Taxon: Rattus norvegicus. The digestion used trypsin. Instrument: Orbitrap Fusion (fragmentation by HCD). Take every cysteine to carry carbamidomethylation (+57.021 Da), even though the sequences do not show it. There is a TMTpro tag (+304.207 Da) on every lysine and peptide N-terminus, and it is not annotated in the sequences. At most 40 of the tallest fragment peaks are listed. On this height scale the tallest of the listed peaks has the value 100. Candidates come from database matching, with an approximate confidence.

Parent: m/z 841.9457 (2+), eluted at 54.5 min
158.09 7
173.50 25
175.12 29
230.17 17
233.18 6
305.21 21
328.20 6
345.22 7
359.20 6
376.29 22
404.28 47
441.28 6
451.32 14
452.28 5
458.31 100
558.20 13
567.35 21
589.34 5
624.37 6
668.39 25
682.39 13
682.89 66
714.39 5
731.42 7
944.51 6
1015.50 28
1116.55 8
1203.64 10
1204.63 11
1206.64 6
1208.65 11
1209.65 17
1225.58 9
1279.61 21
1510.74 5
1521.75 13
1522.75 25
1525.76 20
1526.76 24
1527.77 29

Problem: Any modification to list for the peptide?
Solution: Modifications to report: none.

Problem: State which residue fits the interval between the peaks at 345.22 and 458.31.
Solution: A difference of 113.09 is observed; it matches leucine or isoleucine (L/I), residue mass 113.08.

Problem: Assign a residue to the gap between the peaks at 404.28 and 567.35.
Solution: The difference is 163.07, which corresponds to tyrosine (Y), residue mass 163.06.

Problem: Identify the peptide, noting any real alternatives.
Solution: VYTPCNADIGLR
Estimated probability: 99%

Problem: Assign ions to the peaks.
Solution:
  158.09 y1-NH3
  175.12 y1
  305.21 intact tag
  328.20 y3-NH3
  345.22 y3
  376.29 a1
  404.28 b1
  441.28 y4-NH3
  458.31 y4
  558.20 int. PCNAD
  567.35 b2
  668.39 b3
  1015.50 y9
  1116.55 y10
  1225.58 b8
  1279.61 y11

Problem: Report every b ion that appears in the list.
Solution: b1, b2, b3 and b8.